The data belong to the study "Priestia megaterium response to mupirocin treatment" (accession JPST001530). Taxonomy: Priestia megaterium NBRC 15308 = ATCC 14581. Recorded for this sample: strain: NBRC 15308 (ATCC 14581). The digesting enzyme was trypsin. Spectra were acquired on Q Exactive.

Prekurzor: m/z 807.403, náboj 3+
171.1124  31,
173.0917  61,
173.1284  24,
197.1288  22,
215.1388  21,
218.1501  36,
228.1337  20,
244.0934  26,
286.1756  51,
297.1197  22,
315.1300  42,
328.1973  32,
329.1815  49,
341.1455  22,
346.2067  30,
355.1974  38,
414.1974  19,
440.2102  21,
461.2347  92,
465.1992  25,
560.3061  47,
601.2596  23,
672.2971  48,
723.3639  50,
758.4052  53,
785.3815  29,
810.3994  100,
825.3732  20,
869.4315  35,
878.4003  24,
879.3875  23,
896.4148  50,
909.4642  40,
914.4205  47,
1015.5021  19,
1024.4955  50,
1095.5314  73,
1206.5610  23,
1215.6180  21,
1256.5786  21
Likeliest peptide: EIKDNGGEAIAVQADVSYVDQAK
Est. probability: 90%
Other possibilities: none found
Mods: none; Formula: C103H166N28O39; Calculated mass: 2419.1867 Da; Share of listed intensity explained: 62%; Bond coverage: 10 of 22; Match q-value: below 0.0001; Protein match: glucose 1-dehydrogenase [NAD(P)(+)] (fabG, A0A0B6AJ94); Position in protein: 50-72
Fragment matches:
mz,ion
171.1124,int. AV
215.1388,a2
218.1501,y2
228.1337,int. VQ
244.0934,int. DQ
315.1300,int. QAD
328.1973,y3-H2O
329.1815,y3-NH3
346.2067,y3
414.1974,int. VQAD
461.2347,y4
465.1992,int. DVSY
560.3061,y5
723.3639,y6
810.3994,y7
825.3732,b8-H2O
896.4148,b9-H2O
909.4642,y8
914.4205,b9
1024.4955,y9
1095.5314,y10
1206.5610,y11-NH3